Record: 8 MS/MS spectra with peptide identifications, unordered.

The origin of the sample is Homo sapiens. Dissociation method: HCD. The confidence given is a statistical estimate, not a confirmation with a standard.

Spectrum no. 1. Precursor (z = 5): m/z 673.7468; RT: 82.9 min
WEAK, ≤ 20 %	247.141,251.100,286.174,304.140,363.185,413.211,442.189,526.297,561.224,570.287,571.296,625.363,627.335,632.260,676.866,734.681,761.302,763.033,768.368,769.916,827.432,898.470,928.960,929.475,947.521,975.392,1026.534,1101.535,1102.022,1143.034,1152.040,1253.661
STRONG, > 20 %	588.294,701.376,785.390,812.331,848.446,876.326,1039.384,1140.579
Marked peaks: 413.21 = y3 +HEK; 526.30 = y4 +L; 625.36 = y5 +V; 785.39 = y6 +C[+57.0215]; 898.47 = y7 +L; 1026.53 = y8 +Q; 1140.58 = y9 +N; 1253.66 = y10 +L; 627.34 = y10++; 676.87 = y11++ +V; 769.92 = y13++ +SV; 768.37 = y6-NH3; 286.17 = internal SVV
Top candidate: KHPEAKRMPC[+57.0215]AEDYLSVVLNQLC[+57.0215]VLHEK (0.90)
Bonds covered: 10 of 27
From protein: Albumin (ALB, P02768)
Neutral mass: 3363.698 Da
Stretches of unproven order: K1-L15, S16-V17, H26-K28

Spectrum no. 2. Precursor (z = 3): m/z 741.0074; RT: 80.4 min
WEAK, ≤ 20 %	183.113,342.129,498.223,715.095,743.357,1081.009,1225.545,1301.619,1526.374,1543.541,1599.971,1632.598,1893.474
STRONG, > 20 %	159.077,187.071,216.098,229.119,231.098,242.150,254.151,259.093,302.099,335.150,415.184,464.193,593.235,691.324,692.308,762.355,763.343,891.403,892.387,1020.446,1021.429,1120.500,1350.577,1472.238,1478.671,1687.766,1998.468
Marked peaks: 335.15 = y2 +C[+57.0215]R; 464.19 = y3 +E; 593.24 = y4 +Q[+0.9840]; 692.31 = y5 +V; 763.34 = y6 +A; 892.39 = y7 +E; 1021.43 = y8 +E; 1120.50 = y9 +V; 1350.58 = y11 +TE; 187.07 = b2 +DA; 302.10 = b3 +D; 415.18 = b4 +L; 743.36 = b7 +SQL; 159.08 = a2; 216.10 = internal SQ; 229.12 = internal DL; 231.10 = internal TE; 242.15 = internal QL; 259.09 = internal EE
Top candidate: DADLSQLQTEVEEAVQ[+0.9840]EC[+57.0215]R (0.99)
Bonds covered: 13 of 18
From protein: Myosin-7 (MYH7, P12883)
Neutral mass: 2220.000 Da
Stretches of unproven order: D1-A2, S5-L7, T9-E10, C18-R19

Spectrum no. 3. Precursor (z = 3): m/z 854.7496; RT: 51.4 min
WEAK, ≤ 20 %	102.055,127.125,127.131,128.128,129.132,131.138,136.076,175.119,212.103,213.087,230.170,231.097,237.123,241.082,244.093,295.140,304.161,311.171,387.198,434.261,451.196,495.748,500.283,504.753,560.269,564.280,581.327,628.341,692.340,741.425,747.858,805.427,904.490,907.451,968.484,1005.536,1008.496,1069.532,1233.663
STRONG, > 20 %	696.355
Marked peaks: 175.12 = y1 +R; 304.16 = y2 +E; 451.20 = y3 +M[+15.9949]; 564.28 = y4 +L; 692.34 = y5 +Q; 805.43 = y6 +L; 968.48 = y7 +Y; 1069.53 = y8 +T; 387.20 = y3-CH4SO; 500.28 = y4-CH4SO; 628.34 = y5-CH4SO; 741.43 = y6-CH4SO; 904.49 = y7-CH4SO; 1005.54 = y8-CH4SO; 102.06 = immonium E; 136.08 = immonium Y
Top candidate: TKGFFDPNTEENLTYLQLM[+15.9949]ER (0.90)
Bonds covered: 8 of 20
From protein: Plectin (PLEC, Q15149)
Neutral mass: 2561.227 Da
Stretches of unproven order: T1-L13

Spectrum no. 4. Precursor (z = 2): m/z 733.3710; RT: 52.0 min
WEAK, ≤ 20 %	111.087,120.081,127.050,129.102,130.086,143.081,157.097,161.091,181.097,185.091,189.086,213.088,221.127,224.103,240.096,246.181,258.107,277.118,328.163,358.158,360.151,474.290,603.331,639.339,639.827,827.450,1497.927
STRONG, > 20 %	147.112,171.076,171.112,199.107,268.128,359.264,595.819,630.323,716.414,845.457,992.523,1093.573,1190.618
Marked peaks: 147.11 = y1 +K; 246.18 = y2 +V; 359.26 = y3 +L; 474.29 = y4 +D; 603.33 = y5 +E; 716.41 = y6 +L; 845.46 = y7 +E; 992.52 = y8 +F; 1093.57 = y9 +T; 1190.62 = y10 +P; 595.82 = y10++; 639.34 = y11++ +S; 189.09 = b2 +TS; 129.10 = y1-H2O; 130.09 = y1-NH3; 827.45 = y7-H2O; 630.32 = y11-H2O++; 171.08 = b2-H2O; 258.11 = b3-H2O; 161.09 = a2; 157.10 = internal SP-CO; 171.11 = internal PT-CO; 181.10 = internal PT-H2O; 185.09 = internal SP; 199.11 = internal PT; 277.12 = internal FE; 358.16 = internal LED; 120.08 = immonium F
Top candidate: TSSPTFELEDLVK (0.99)
Bonds covered: 11 of 12
From protein: Secernin-3 (SCRN3, Q0VDG4)
Neutral mass: 1464.727 Da
Stretches of unproven order: T1-S2

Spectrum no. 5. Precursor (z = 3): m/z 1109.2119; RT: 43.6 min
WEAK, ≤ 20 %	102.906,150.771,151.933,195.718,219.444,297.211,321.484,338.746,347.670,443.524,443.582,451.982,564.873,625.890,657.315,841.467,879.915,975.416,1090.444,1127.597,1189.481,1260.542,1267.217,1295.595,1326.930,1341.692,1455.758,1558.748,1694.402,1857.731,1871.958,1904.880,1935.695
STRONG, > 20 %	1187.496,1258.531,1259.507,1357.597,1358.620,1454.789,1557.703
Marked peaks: 657.32 = y5; 975.42 = y8 +SC[+57.0215]A; 1090.44 = y9 +D; 1187.50 = y10 +P; 1258.53 = y11 +A; 1357.60 = y12 +V; 1557.70 = y14 +TV; 1341.69 = b14
Top candidate: STTPGRQITSGPSAIGGSITVVAPDSC[+57.0215]APC[+57.0215]QPR (0.90)
Bonds covered: 8 of 32
From protein: Keratin, type II cuticular Hb5 (KRT85, P78386)
Neutral mass: 3324.614 Da
Stretches of unproven order: S1-A14, I15-I19, T20-V21, S26-A28, P29-R33

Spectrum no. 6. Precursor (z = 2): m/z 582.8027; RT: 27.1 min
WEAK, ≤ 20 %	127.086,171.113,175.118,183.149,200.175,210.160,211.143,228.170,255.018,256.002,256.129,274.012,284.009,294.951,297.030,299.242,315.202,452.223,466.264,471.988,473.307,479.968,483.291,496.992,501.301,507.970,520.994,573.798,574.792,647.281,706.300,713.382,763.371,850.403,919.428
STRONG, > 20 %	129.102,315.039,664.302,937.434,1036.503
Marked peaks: 175.12 = y1 +R; 452.22 = y3 +NY; 664.30 = y5 +PD; 763.37 = y6 +V; 850.40 = y7 +S; 937.43 = y8 +S; 1036.50 = y9 +V; 228.17 = b2 +KV; 315.20 = b3 +S; 501.30 = b5 +SV; 713.38 = b7 +PD; 647.28 = y5-NH3; 919.43 = y8-H2O; 210.16 = b2-H2O; 211.14 = b2-NH3; 483.29 = b5-H2O; 200.18 = a2; 473.31 = a5; 573.80 = precursor-H2O++
Top candidate: KVSSVPDNYR (0.99)
Bonds covered: 7 of 9
From protein: Diphthine--ammonia ligase (DPH6, Q7L8W6)
Neutral mass: 1163.591 Da
Stretches of unproven order: P6-D7, N8-Y9

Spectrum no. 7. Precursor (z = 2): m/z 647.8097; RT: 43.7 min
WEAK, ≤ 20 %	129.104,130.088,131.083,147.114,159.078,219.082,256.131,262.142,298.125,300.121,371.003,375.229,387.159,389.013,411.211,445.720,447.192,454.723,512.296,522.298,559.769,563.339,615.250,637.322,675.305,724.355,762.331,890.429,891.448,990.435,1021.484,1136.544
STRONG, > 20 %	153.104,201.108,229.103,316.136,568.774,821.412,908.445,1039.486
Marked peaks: 147.11 = y1 +K; 262.14 = y2 +D; 375.23 = y3 +L; 522.30 = y4 +F; 637.32 = y5 +D; 724.36 = y6 +S; 821.41 = y7 +P; 411.21 = y7++; 908.45 = y8 +S; 454.72 = y8++; 1039.49 = y9 +M; 1136.54 = y10 +P; 568.77 = y10++; 159.08 = b2 +SA; 256.13 = b3 +P; 129.10 = y1-H2O; 130.09 = y1-NH3; 890.43 = y8-H2O; 445.72 = y8-H2O++; 1021.48 = y9-H2O; 559.77 = y10-H2O++; 131.08 = a2; 201.11 = internal PM-CO; 219.08 = internal MS; 229.10 = internal PM; 298.13 = internal PMS-H2O; 300.12 = internal PSD; 316.14 = internal PMS; 447.19 = internal PSDF; 615.25 = internal PMSPSD; 675.31 = internal PSDFLD
Top candidate: SAPMSPSDFLDK (0.90)
Bonds covered: 10 of 11
Neutral mass: 1293.605 Da
Stretches of unproven order: S1-A2

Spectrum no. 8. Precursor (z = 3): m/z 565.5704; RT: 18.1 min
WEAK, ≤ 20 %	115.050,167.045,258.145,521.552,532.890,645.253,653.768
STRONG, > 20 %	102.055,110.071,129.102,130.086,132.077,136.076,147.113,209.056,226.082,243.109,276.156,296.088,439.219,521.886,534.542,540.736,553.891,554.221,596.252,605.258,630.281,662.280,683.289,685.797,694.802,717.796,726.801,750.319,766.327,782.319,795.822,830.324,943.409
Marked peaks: 147.11 = y1 +K; 276.16 = y2 +E; 439.22 = y3 +Y; 683.29 = y5 +ED; 830.32 = y6 +M[+15.9949]; 943.41 = y7 +L; 540.74 = y8++ +H; 605.26 = y9++ +E; 662.28 = y10++ +N; 726.80 = y11++ +E; 243.11 = b2 +NQ; 129.10 = y1-H2O; 130.09 = y1-NH3; 258.15 = y2-H2O; 766.33 = y6-CH4SO; 596.25 = y9-H2O++; 630.28 = y10-CH4SO++; 653.77 = y10-NH3++; 694.80 = y11-CH4SO++; 717.80 = y11-H2O++; 782.32 = y12-NH3++; 226.08 = b2-NH3; 102.06 = immonium E; 110.07 = immonium H; 136.08 = immonium Y
Top candidate: NQENEHLM[+15.9949]EDYEK (0.99)
Bonds covered: 10 of 12
From protein: Alpha-actinin-4 (ACTN4, O43707)
Neutral mass: 1693.689 Da
Stretches of unproven order: N1-Q2, E9-D10